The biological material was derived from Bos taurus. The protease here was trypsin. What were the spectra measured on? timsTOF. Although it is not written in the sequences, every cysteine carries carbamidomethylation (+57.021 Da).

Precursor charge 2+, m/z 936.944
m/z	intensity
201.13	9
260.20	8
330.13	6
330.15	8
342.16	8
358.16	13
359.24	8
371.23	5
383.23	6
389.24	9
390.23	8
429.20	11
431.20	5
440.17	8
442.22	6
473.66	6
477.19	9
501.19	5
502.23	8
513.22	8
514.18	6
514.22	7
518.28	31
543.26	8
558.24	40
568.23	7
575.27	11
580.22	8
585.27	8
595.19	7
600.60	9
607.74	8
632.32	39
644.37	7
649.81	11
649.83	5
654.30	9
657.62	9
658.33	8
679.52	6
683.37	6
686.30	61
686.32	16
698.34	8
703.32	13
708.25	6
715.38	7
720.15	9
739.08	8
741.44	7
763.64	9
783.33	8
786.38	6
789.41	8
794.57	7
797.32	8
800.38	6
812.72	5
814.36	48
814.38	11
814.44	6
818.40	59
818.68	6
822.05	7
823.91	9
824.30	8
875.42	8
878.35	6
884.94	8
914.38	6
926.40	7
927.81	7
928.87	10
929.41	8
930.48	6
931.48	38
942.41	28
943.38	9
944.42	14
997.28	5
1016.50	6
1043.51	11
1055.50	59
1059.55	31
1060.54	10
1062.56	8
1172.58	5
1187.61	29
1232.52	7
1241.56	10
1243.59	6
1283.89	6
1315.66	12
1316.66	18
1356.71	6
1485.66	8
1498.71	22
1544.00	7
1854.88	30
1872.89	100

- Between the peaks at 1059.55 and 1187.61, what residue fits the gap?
  The difference is 128.06, which corresponds to glutamine (Q), residue mass 128.06.

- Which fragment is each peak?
  260.20  y2
330.13  internal EAE
358.16  b3
371.23  y3-H2O
389.24  y3
429.20  b4
518.28  y4
558.24  b5
632.32  y5
649.81  y10-NH3++
658.33  y10++
686.30  b6
797.32  b7-NH3
800.38  y6-H2O
814.36  b7
814.38  y13-NH3++
818.40  y6
931.48  y7
942.41  b8
1055.50  b9
1059.55  y8
1187.61  y9
1241.56  b10
1315.66  y10
1316.66  y10 iso1
1498.71  y12-NH3
1872.89  precursor

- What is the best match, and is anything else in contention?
  DLEAEQQQLWNEELK
Match probability: 99%
Runners-up: none in contention